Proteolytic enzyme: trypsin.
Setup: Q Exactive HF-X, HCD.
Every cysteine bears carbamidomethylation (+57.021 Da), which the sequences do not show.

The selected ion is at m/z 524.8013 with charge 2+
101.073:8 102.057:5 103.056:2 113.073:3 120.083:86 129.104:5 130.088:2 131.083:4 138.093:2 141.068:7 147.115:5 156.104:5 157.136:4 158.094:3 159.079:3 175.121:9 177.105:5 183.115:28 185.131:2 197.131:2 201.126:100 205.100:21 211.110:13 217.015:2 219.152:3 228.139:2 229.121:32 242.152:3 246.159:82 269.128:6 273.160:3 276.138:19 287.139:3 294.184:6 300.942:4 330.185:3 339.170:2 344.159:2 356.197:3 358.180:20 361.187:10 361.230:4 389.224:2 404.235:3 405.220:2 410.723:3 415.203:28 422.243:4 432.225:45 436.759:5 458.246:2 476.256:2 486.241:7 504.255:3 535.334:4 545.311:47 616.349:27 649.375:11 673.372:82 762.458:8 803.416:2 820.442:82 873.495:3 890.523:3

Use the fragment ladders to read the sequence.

Since the precursor at m/z 524.8013 has charge 2+, its neutral mass is 1047.588 Da.

y ladder, starting at 19.018 for water plus a proton, read from the C-terminus:
y1 147.115: +128.097 = K
y2 294.184: +147.069 = F
y3 422.243: +128.059 = Q
y4 535.334: +113.091 = L/I
y5 649.375: +114.041 = N
y6 762.458: +113.083 = L/I
y7 890.523: +128.065 = Q
Spacing between the final y ion and MH+: 158.07 = a gap that could be A + S, or G + T

b ions: N-terminus first, starting mass one proton (1.007):
b2 159.079: +158.072 = a gap that could be A + S, or G + T
b3 287.139: +128.060 = Q

Partial sequence: {158.072}QLNLQFK. I and L are not distinguished.

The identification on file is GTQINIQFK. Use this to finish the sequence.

158.072 = GT (calculated 158.069)
The peptide's calculated mass is 1047.571 Da.

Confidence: high
Peak identities:
y1 147.115
y2 294.184
y3 422.243
y4 535.334
y5 649.375
y6 762.458
y7 890.523
b2 159.079
b3 287.139
y1-H2O 129.104
y1-NH3 130.088
y3-H2O 404.235
y3-NH3 405.220
y7-NH3 873.495
b2-H2O 141.068
b3-H2O 269.128
a2 131.083
Q immonium 101.073
F immonium 120.083
Likely also present: EVFGAIADAR (2+, m/z 524.78): y1 175.121, b2 229.121, y2 246.159, y3 361.187, y4 432.225, b5 504.255, y5 545.311, y6 616.349, y7 673.372, y8 820.442